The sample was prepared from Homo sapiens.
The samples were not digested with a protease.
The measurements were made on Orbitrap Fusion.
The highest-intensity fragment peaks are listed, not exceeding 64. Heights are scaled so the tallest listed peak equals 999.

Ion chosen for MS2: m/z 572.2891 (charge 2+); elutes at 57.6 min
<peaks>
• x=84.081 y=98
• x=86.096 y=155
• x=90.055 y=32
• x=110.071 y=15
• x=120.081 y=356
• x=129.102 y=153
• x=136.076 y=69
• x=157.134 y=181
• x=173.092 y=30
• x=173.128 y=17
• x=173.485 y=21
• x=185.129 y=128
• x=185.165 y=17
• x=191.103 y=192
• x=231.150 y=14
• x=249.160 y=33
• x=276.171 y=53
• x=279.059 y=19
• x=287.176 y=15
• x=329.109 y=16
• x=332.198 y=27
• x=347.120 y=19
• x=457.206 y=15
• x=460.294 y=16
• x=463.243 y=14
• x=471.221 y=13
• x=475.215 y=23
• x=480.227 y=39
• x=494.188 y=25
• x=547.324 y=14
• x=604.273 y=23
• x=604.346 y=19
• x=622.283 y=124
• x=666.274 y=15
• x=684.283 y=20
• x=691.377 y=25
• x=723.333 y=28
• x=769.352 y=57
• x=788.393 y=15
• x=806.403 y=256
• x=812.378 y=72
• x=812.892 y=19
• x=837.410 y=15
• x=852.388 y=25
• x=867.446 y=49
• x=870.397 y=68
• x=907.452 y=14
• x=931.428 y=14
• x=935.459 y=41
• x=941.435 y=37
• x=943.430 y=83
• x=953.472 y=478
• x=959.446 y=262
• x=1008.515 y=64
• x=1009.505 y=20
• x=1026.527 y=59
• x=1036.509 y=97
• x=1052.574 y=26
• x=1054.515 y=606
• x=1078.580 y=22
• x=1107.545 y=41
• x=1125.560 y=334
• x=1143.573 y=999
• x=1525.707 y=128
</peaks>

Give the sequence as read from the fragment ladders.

The neutral mass is 1142.564 Da for the 2+ precursor at m/z 572.2891.

The y series goes from the C-terminus, and its starting value is water plus a proton (19.018):
y1 90.055: +71.037 = A
y2 191.103: +101.048 = T
y 684.283: +493.180 = a gap that this step does not resolve
y 812.378: +128.095 = K
y 959.446: +147.068 = F
MH+ - last y ion: 184.12 = possibly A + L/I

The b-ion series, read from the N-terminus, with a start of 1.007 (one proton):
b2 185.129: +184.122 = possibly A + L/I
b3 332.198: +147.069 = F
b4 460.294: +128.096 = K
b5 547.324: +87.030 = S
b6 604.346: +57.022 = G
b7 691.377: +87.031 = S
b8 806.403: +115.026 = D
b9 953.472: +147.069 = F
b10 1054.515: +101.043 = T
From the final b ion to the full peptide (MH+, water subtracted): 71.05 = A

Partial sequence: {184.122}FKSGSDFTA.

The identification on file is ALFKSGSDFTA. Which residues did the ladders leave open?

The gap of 184.122 is AL, calculated 184.121.
The peptide's calculated mass is 1142.561 Da.

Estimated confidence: firm, 99%
Assigned peaks: 90.055 y1, 191.103 y2, 684.283 y7, 812.378 y8, 959.446 y9, 480.227 y9^2, 185.129 b2, 332.198 b3, 460.294 b4, 547.324 b5, 604.346 b6, 691.377 b7, 806.403 b8, 953.472 b9, 1054.515 b10, 173.092 y2-H2O, 666.274 y7-H2O, 941.435 y9-H2O, 471.221 y9-H2O^2, 788.393 b8-H2O, 935.459 b9-H2O, 1036.509 b10-H2O, 157.134 a2, 1026.527 a10, 1143.573 p, 276.171 internal FK, 347.120 internal SGSD, 84.081 imm(K-NH3), 86.096 imm(L/I), 120.081 imm(F)